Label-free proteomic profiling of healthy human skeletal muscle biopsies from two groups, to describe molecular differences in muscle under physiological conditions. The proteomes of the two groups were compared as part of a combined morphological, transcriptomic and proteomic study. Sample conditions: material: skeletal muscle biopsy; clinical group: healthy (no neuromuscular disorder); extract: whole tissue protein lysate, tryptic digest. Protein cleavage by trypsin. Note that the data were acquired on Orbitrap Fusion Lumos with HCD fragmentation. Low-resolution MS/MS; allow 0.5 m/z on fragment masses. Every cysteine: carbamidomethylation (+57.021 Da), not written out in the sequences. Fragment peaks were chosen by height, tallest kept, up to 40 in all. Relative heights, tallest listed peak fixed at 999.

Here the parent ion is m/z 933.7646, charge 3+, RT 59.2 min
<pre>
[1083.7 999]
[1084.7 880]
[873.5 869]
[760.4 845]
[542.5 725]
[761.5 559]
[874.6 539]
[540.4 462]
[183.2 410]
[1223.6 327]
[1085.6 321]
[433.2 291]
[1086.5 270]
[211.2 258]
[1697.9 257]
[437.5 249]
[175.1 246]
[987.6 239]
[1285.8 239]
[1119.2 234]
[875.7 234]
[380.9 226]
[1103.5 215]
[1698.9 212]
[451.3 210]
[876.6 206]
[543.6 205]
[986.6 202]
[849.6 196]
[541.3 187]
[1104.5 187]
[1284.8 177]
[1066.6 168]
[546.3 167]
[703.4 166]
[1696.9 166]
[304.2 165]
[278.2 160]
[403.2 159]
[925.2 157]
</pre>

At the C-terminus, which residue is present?
Arginine, i.e. R.

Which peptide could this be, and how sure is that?
DSM[+15.9949]TISWHEPLSDGGSPILGYHVER (0.90)

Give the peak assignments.
y1: 175.1
y2: 304.2
y3: 403.2
y4: 540.4
y5: 703.4
y6: 760.4
y6^2: 380.9
y7: 873.5
y7^2: 437.5
y8: 986.6
y9: 1083.7
y9^2: 542.5
y12: 1284.8
y16: 1696.9
b4: 451.3
b9: 1103.5
b4-H2O: 433.2
b5-H2O: 546.3
y4 M+1: 541.3
y7 M+1: 874.6
b9 M+1: 1104.5